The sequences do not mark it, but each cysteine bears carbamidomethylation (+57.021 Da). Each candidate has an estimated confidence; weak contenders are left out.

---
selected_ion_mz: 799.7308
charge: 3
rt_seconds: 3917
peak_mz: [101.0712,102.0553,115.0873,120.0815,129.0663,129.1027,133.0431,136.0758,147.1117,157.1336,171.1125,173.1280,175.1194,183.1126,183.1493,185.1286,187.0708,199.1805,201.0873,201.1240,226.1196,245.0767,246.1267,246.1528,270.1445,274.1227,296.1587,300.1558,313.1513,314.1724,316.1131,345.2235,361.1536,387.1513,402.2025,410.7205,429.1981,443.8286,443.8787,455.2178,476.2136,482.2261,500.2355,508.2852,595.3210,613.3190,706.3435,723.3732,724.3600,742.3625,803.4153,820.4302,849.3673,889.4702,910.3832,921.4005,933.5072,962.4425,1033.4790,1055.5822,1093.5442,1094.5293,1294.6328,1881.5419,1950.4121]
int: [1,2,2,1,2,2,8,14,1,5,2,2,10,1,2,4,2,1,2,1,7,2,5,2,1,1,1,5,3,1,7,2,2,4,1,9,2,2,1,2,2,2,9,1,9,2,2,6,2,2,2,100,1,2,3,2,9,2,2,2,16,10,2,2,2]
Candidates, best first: {"LADEAIEYGAASICIPQSYVAR": "99%"}
Mods: only the fixed ones; Calculated mass: 2396.1682 Da; Error: +1.0 ppm; Matched intensity: 87%; Bonds covered: 17 of 21; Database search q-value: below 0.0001; Protein: Deoxyribose-phosphate aldolase (deoC, A0AAE6IUU8); Residues: 27-48; Observed mass: 2396.171 Da
Fragment assignments:
820.4302 → y7
1093.5442 → y9
136.0758 → immonium Y
175.1194 → y1
410.7205 → y7++
933.5072 → y8
595.3210 → y5
500.2355 → b5
133.0431 → immonium C(cam)
316.1131 → internal ADE
226.1196 → internal PQ
723.3732 → y6
246.1267 → internal IC-CO
300.1558 → b3
157.1336 → a2
387.1513 → internal ADEA
185.1286 → b2
313.1513 → internal PQS
173.1280 → internal SI-CO
706.3435 → y6-NH3
613.3190 → b6
429.1981 → b4
361.1536 → internal SIC
245.0767 → internal DE
803.4153 → y7-NH3
482.2261 → b5-H2O
201.0873 → internal EA
246.1528 → y2
962.4425 → b9
1033.4790 → b10
724.3600 → b7-H2O
476.2136 → internal PQSY
742.3625 → b7
187.0708 → internal AD
171.1125 → internal VA
345.2235 → y3
102.0553 → immonium E
129.0663 → internal GA
201.1240 → internal SI
296.1587 → internal EAI-H2O
402.2025 → y7-NH3++
101.0712 → immonium Q
314.1724 → internal EAI
274.1227 → internal IC
508.2852 → y4
183.1126 → internal SI-H2O

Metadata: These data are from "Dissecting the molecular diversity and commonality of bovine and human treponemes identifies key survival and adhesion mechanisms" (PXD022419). Recorded for this sample: material: cell pellet. Digestion was done with trypsin. The mass spectrometer was Q Exactive.